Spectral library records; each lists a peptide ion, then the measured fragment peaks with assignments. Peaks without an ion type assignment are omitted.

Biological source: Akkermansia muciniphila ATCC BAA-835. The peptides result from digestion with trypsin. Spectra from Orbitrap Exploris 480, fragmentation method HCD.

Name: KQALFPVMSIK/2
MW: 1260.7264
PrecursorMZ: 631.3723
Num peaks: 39
101.071 114 immonium Q
101.107 83 a1
104.053 96 immonium M
120.081 161 immonium F
129.102 999 y1-H2O
130.087 110 y1-NH3
147.113 212 y1
169.133 51 int. PV-CO
173.128 73 int. SI-CO
197.130 53 int. PV
200.102 51 int. QA
201.125 41 int. SI
239.150 153 b2-H2O
240.133 193 b2-NH3
257.162 81 b2
260.197 60 y2
311.171 52 b3-NH3
313.188 72 int. QAL
343.203 36 b6²⁺
347.229 135 y3
413.288 41 a4
441.287 62 b4
478.268 142 y4
558.319 98 b10²⁺
588.350 141 b5
622.857 86 precursor-NH3²⁺
623.356 115 precursor-NH3²⁺+i
656.385 43 y6-H2O
674.391 607 y6
784.474 106 b7
821.460 321 y7
915.507 45 b8
934.545 197 y8
984.533 61 b9-H2O
1002.544 74 b9
1005.581 552 y9
1115.631 60 b10
1116.619 145 y10-NH3
1133.634 223 y10
Posterior probability: 0.99

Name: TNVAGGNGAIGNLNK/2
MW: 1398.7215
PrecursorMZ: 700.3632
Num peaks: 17
129.102 423 y1-H2O
147.113 73 y1
216.098 999 b2
261.155 80 y2
298.141 206 b3-NH3
315.166 377 b3
369.177 61 b4-NH3
545.302 295 y5
658.386 120 y6
691.854 95 precursor-NH3²⁺
786.444 120 y8
957.505 159 y10
997.495 62 y11-NH3
1014.519 717 y11
1068.540 78 y12-NH3
1085.570 600 y12
1184.640 142 y13
Posterior probability: 0.90

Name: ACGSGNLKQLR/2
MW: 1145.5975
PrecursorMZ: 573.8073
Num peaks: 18
147.059 297 a2
175.054 304 b2
175.119 522 y1
202.082 186 int. GSG
288.205 218 y2
414.755 380 y7²⁺
416.261 454 y3
458.272 286 y8²⁺
486.784 953 y9²⁺
529.775 219 y10-NH3²⁺
538.288 999 y10²⁺
544.356 770 y4
657.436 405 y5
771.489 344 y6
811.478 221 y7-NH3
828.505 601 y7
915.532 189 y8
972.557 619 y9
Posterior probability: 0.99

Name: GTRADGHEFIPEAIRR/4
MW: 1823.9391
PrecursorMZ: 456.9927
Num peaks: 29
102.055 86 immonium E
110.071 375 immonium H
120.081 245 immonium F
157.133 183 int. AI-CO
175.119 239 y1
185.128 76 int. AI
195.088 98 int. GH
227.101 69 int. PE
249.124 70 int. EF-CO
258.174 275 y4²⁺
277.118 131 int. EF
348.164 425 b7²⁺
362.709 127 y6-NH3²⁺
371.222 894 y6²⁺
412.686 501 b8²⁺
423.235 137 y10³⁺
427.762 217 y7²⁺
442.241 245 y11³⁺
452.488 240 precursor-H2O⁴⁺
452.740 255 precursor-NH3⁴⁺
486.220 287 b9²⁺
515.339 93 y4
542.760 109 b10²⁺
556.814 146 y9-H2O²⁺
558.263 386 b6
565.820 999 y9²⁺
695.322 132 b7
724.412 167 y6-NH3
741.435 274 y6
Posterior probability: 0.99

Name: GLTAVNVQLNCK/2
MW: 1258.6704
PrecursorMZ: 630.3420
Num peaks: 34
101.071 71 immonium Q
129.102 457 y1-H2O
130.086 62 y1-NH3
143.118 546 a2
145.097 149 int. TA-CO
147.113 117 y1
171.113 326 b2
173.092 190 int. TA
186.124 109 int. VN-CO
197.128 52 int. LT-H2O
214.119 104 int. VN
215.139 60 int. LT
228.135 68 int. VQ
250.122 102 y2
254.150 387 b3-H2O
272.159 306 b3
325.187 406 b4-H2O
342.178 112 int. NVQ
343.199 121 b4
364.165 244 y3
424.257 60 b5-H2O
442.266 57 b5
455.264 69 int. NVQL
477.249 326 y4
588.280 153 y5-NH3
605.308 383 y5
621.341 61 precursor-H2O²⁺
704.377 348 y6
801.395 120 y7-NH3
818.420 999 y7
900.458 57 y8-NH3
917.488 679 y8
988.526 429 y9
1089.574 263 y10
Posterior probability: 0.99